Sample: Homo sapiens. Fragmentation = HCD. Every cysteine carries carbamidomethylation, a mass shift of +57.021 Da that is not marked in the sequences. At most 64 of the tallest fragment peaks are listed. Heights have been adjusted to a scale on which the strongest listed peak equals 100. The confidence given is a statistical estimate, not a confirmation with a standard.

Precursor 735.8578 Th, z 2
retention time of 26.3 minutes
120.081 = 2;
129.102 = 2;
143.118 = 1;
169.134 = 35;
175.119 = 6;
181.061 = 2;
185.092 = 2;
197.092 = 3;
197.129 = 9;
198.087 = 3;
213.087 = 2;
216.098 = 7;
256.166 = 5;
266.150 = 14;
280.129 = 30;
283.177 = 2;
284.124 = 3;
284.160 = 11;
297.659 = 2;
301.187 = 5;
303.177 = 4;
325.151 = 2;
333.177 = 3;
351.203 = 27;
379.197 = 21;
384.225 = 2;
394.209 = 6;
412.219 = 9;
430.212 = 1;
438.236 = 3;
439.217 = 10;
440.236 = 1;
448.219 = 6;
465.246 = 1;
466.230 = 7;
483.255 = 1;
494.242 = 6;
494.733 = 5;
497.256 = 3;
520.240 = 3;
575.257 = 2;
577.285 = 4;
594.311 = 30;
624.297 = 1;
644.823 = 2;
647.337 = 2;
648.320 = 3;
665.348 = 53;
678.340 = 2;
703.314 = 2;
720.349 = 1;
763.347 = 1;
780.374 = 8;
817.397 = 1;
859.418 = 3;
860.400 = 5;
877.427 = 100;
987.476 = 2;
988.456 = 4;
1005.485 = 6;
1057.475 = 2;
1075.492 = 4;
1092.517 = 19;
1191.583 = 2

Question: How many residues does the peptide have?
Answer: Peptide length = 14 residues.

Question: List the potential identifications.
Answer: {"[-17.0265]-QAPVSQPDAPGHQR": "very strong, 99%"}

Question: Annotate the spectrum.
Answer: 169.134 = internal-PV-CO, 175.119 = y1, 185.092 = internal-PD-CO, 197.129 = internal-PV, 198.087 = internal-SQ-H2O, 213.087 = internal-PD, 216.098 = internal-SQ, 266.150 = internal-PVS-H2O, 280.129 = b3, 284.124 = internal-PDA, 284.160 = internal-PVS, 303.177 = y2, 351.203 = a4, 379.197 = b4, 412.219 = internal-PVSQ, 430.212 = y8-H2O(2+), 438.236 = a5, 439.217 = y8(2+), 440.236 = y3, 448.219 = b5-H2O, 466.230 = b5, 494.242 = y9-H2O(2+), 494.733 = y9-NH3(2+), 497.256 = y4, 575.257 = internal-PDAPGH, 577.285 = y5-NH3, 594.311 = y5, 624.297 = internal-PVSQPD, 644.823 = y12(2+), 648.320 = y6-NH3, 665.348 = y6, 763.347 = y7-NH3, 780.374 = y7, 859.418 = y8-H2O, 860.400 = y8-NH3, 877.427 = y8, 987.476 = y9-H2O, 988.456 = y9-NH3, 1005.485 = y9, 1075.492 = y10-NH3, 1092.517 = y10, 1191.583 = y11